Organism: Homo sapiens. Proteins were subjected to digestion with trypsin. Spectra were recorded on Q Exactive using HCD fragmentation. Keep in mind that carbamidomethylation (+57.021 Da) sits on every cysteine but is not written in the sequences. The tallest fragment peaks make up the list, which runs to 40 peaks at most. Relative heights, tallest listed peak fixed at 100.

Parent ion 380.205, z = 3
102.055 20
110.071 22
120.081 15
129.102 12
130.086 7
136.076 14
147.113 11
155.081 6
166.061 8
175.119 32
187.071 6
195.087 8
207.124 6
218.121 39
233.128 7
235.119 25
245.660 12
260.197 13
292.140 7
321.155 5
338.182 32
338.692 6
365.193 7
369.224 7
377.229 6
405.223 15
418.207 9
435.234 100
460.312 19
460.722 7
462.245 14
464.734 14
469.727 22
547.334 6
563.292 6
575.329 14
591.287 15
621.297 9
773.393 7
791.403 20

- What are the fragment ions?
  175.119 y1 +R, 338.182 y2 +Y, 435.234 y3 +P, 218.121 y3^2+, 621.297 y5 +GE, 791.403 y7 +GL, 464.734 y8^2+ +H, 405.223 b4, 575.329 b6 +LG, 321.155 y2-NH3, 418.207 y3-NH3, 773.393 y7-H2O, 377.229 a4, 547.334 a6, 187.071 int(GE), 195.087 int(HG), 207.124 int(PH-CO), 235.119 int(PH), 292.140 int(PHG), 365.193 int(HGLG), 462.245 int(PHGLG), 591.287 int(PHGLGE), 102.055 immonium E, 110.071 immonium H, 136.076 immonium Y

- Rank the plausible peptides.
  LPHGLGEPYR, 0.99